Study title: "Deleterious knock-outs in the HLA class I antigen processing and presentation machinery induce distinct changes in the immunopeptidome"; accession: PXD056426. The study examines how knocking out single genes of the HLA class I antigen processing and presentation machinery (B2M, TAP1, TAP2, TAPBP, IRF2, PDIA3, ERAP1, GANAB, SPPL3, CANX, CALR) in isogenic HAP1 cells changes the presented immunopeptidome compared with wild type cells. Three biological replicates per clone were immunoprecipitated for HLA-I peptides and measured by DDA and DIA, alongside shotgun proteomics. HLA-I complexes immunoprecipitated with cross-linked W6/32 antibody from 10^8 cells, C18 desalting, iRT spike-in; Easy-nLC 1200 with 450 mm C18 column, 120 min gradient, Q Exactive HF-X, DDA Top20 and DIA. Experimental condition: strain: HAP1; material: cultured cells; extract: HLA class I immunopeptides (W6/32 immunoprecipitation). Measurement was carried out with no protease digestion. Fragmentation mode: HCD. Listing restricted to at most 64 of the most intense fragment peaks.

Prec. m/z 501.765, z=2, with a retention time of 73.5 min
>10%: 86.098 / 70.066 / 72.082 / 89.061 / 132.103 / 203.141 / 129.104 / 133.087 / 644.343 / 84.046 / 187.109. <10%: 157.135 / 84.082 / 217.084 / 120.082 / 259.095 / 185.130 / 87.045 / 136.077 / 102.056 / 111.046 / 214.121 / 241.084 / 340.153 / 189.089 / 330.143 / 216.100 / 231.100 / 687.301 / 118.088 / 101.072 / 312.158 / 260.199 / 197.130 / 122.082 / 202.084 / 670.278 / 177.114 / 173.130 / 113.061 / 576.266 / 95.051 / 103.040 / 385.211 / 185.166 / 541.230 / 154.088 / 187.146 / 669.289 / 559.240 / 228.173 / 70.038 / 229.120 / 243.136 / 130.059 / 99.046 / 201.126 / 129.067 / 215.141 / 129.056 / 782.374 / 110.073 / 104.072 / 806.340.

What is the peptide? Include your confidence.
EEVNSQIAL (prob. 99%)

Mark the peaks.
V immonium: 72.082
E-H2O immonium: 84.046
L/I immonium: 86.098
Q immonium: 101.072
a1: 102.056
y1: 132.103
y2-H2O: 185.130
int. EV-CO: 201.126
int. NS: 202.084
y2: 203.141
int. VN: 214.121
int. SQ: 216.100
int. EV: 229.120
a2: 231.100
b2-H2O: 241.084
b2: 259.095
int. NSQ: 330.143
b3-H2O: 340.153
b5-H2O: 541.230
b5: 559.240
b6-H2O: 669.289
b6-NH3: 670.278
b6: 687.301
b7-H2O: 782.374

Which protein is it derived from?
U11/U12 small nuclear ribonucleoprotein 25 kDa protein (SNRNP25, Q9BV90), residues 27 to 35.

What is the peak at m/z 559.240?
m/z 559.240: b5, the first 5 residues (EEVNS), charge 1+.

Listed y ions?
y1 and y2.